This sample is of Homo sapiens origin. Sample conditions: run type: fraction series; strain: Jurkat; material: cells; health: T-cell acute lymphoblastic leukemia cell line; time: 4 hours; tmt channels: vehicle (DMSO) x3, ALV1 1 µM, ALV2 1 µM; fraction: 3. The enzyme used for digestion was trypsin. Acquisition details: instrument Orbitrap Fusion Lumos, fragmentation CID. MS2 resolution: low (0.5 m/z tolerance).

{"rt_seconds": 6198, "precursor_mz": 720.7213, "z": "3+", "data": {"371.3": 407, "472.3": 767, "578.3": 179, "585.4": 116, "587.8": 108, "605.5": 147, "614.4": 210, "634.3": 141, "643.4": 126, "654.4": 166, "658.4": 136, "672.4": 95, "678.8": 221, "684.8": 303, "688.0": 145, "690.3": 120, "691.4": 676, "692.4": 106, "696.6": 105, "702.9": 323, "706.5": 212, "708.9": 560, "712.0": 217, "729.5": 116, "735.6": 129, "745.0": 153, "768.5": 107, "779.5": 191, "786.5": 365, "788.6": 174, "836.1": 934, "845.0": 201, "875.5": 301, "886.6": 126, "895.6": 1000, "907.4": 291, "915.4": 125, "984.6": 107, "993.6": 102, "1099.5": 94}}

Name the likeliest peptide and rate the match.
1. [TMT6plex]-NYALPSPATTEGGSLTPVR: 0.99

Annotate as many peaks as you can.
b16(2+) 895.6
b15-H2O(2+) 836.1
y4 472.3
b4 691.4
y3 371.3
y8 786.5
b6 875.5
b10-H2O(2+) 614.4
b15(2+) 845.0
b14-H2O(2+) 779.5
b3 578.3
b5 or b14(2+) 788.6
y6-H2O 654.4
b13(2+) 745.0
b11(2+) 688.0
y15(2+) 735.6
b16-H2O(2+) 886.6
y13(2+) 643.4
y9 915.4
y7 729.5
y5 585.4
b18-H2O(2+) 984.6
y8-H2O 768.5
b4 iso1 692.4
b18(2+) 993.6
y6 672.4

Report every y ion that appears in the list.
y3, y4, y5, y6, y7, y8, y9, y13 and y15.

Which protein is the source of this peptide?
Regulatory-associated protein of mTOR (RPTOR, Q8N122), residues 691 to 709.